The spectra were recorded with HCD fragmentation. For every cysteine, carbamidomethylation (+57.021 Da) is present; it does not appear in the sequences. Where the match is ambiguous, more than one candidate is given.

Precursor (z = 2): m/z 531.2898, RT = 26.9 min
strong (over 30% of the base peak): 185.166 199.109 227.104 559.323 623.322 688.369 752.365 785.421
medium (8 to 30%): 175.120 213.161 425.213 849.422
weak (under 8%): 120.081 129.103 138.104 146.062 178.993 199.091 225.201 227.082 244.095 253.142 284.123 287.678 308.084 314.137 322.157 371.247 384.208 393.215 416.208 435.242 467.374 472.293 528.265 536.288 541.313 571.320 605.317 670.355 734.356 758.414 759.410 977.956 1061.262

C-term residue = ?
Arginine, R.

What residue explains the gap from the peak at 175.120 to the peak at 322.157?
Observed difference: 147.037. Matching residue: methionine (M) with oxidation. Residue mass: 147.035.

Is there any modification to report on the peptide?
Yes, it has oxidation on M8.

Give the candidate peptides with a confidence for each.
VIPESTIM(ox)R
Confidence: confident

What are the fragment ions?
y5-CH4SO 559.323, y5 623.322, y7-CH4SO 785.421, a2 185.166, y6-CH4SO 688.369, y6 752.365, y7 849.422, b2 213.161, y1 175.120, y7^2 425.213, y4-CH4SO 472.293, y2 322.157, y7-CH4SO^2 393.215, internal PES 314.137, y4 536.288, y3 435.242, y6-H2O 734.356, y5-H2O 605.317, y7-H2O^2 416.208

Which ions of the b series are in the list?
b2.

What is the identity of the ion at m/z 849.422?
m/z 849.422 corresponds to y7, i.e. the last 7 residues (PESTIMR), charge 1+.

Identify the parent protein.
A-kinase anchor protein 9 (AKAP9, Q99996), residues 77 to 85.